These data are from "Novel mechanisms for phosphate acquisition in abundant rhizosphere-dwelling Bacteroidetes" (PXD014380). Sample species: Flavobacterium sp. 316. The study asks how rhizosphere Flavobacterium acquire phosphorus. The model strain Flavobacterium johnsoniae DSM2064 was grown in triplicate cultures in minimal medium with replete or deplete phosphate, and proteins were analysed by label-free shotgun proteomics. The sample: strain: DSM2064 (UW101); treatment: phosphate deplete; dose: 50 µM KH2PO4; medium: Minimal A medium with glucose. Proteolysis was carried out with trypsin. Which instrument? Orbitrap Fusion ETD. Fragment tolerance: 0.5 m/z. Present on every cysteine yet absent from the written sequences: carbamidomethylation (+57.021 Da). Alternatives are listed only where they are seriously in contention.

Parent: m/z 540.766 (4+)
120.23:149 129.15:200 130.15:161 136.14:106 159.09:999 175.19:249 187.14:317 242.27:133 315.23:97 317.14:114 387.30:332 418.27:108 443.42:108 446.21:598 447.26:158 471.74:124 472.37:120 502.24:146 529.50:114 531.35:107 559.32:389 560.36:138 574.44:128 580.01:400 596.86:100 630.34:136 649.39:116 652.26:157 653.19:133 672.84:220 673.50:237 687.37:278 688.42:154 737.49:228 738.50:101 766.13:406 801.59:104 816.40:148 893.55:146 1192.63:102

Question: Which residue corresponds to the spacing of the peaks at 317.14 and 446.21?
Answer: Observed 129.07, residue mass 129.04, matched to glutamate (E).

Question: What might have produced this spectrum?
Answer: RCELAGEWTDRHFDLVR
Estimated probability: 99%

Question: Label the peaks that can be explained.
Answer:
120.23	imm F
129.15	a(1)
159.09	imm W
175.19	y(1)
317.14	b(2)
387.30	y(3)
418.27	a(3)
446.21	b(3)
447.26	b(3) iso1
471.74	y(7)++
529.50	y(8)++
531.35	a(4)
559.32	b(4)
560.36	b(4) iso1
580.01	y(9)++
630.34	b(5)
649.39	y(5)
672.84	y(10)++
687.37	b(6)
688.42	b(6) iso1
737.49	y(11)++
766.13	y(12)++
801.59	y(13)++
816.40	b(7)

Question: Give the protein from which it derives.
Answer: RagB/SusD domain-containing protein (NU08_4293, A0A444VSV8, Flavobacterium anhuiense), residues 441 to 457; it is shared, with other genes numbering 2.

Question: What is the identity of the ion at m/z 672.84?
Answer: That's y(10)++ at m/z 672.84, in other words the last 10 residues (WTDRHFDLVR), charge 2+.

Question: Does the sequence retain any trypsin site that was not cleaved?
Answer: Yes; the enzyme missed 2, after R1 and R11.

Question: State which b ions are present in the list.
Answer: b2, b3, b4, b5, b6 and b7.